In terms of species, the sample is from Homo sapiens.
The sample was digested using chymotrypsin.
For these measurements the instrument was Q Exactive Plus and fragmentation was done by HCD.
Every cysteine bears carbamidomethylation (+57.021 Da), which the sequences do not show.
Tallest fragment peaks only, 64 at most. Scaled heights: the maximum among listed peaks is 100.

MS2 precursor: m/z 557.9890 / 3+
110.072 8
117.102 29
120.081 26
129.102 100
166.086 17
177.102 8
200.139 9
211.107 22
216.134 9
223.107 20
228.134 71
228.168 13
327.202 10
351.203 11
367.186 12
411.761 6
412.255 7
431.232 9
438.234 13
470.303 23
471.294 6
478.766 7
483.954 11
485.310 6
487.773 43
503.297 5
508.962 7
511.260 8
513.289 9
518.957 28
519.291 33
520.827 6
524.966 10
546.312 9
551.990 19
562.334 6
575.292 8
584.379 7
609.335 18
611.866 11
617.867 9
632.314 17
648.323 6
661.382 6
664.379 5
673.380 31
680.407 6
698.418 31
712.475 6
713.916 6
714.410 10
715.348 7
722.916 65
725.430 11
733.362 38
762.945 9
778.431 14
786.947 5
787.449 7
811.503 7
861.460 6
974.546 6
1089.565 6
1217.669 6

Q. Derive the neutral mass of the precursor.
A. By the relation M = (m/z − 1.00728) × 3, M is 1670.945 Da.

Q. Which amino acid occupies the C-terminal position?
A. Phenylalanine (F).

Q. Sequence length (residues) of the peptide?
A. 15 amino acid residues.

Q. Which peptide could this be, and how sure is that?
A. VQVKKDLKTGHSKGF
P(correct): 99%

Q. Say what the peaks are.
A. 110.072 is immonium H | 120.081 is immonium F | 166.086 is y1 | 200.139 is a2 | 211.107 is b2-NH3 | 216.134 is int(SK) | 223.107 is y2 | 228.134 is b2 | 228.168 is int(VK) | 327.202 is b3 | 351.203 is y3 | 367.186 is y7^2+ | 431.232 is y8^2+ | 438.234 is y4 | 470.303 is b8^2+ | 471.294 is int(VKKD) | 478.766 is y9-H2O^2+ | 485.310 is int(KKDL) | 487.773 is y9^2+ | 520.827 is b9^2+ | 524.966 is y14^3+ | 551.990 is precursor-H2O^3+ | 575.292 is y5 | 609.335 is y11^2+ | 617.867 is b11^2+ | 632.314 is y6 | 661.382 is b12^2+ | 664.379 is y12-H2O^2+ | 673.380 is y12^2+ | 680.407 is b6-H2O | 698.418 is b6 | 713.916 is y13-H2O^2+ | 714.410 is y13-NH3^2+ | 715.348 is y7-H2O | 722.916 is y13^2+ | 725.430 is b13^2+ | 733.362 is y7 | 778.431 is y14-NH3^2+ | 786.947 is y14^2+ | 787.449 is y14^2+ M+1 | 811.503 is b7 | 861.460 is y8 | 974.546 is y9 | 1089.565 is y10 | 1217.669 is y11